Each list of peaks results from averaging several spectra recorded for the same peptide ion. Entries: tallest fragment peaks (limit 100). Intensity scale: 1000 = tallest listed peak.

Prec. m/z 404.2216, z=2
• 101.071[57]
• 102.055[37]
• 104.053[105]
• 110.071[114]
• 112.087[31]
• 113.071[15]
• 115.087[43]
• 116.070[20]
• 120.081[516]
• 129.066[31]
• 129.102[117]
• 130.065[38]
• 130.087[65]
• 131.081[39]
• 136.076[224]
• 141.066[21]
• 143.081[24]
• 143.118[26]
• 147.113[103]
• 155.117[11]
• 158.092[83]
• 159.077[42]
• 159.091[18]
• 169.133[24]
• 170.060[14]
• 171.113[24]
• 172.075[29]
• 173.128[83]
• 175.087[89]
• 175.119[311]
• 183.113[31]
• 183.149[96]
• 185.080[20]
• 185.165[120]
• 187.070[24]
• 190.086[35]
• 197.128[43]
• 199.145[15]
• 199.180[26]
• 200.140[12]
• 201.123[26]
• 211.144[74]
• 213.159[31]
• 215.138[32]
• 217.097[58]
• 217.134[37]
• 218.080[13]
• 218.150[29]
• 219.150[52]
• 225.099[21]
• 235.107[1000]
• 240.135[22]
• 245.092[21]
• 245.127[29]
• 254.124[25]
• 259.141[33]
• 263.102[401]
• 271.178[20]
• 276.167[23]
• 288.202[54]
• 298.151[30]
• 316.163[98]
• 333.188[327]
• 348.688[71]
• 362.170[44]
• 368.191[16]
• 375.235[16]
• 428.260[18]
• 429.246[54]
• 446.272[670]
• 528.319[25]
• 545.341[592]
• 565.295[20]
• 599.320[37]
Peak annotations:
  175.119 y1+ +R
  276.167 y2+ +T
  333.188 y3+ +G
  446.272 y4+ +L
  545.341 y5+ +V
  263.102 b2+ +DF
  362.170 b3+ +V
  158.092 y1-NH3+
  259.141 y2-NH3+
  316.163 y3-NH3+
  428.260 y4-H2O+
  429.246 y4-NH3+
  528.319 y5-NH3+
  245.092 b2-H2O+
  235.107 a2+
  131.081 int(GT-CO)
  141.066 int(GT-H2O)
  143.118 int(LG-CO)
  159.077 int(GT)
  171.113 int(LG)
  185.165 int(VL-CO)
  213.159 int(VL)
  112.087 imm. R-NH3
  120.081 imm. F
Peptide call: DFVLGTR
Estimated confidence: 99%
Modified residues: none
Formula: C36H58N10O11
Share of listed intensity explained: 67%
Taxon: Escherichia coli
Order not shown by the fragments: D1-F2

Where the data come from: The specimen is from Escherichia coli. Precursor fragmentation: HCD.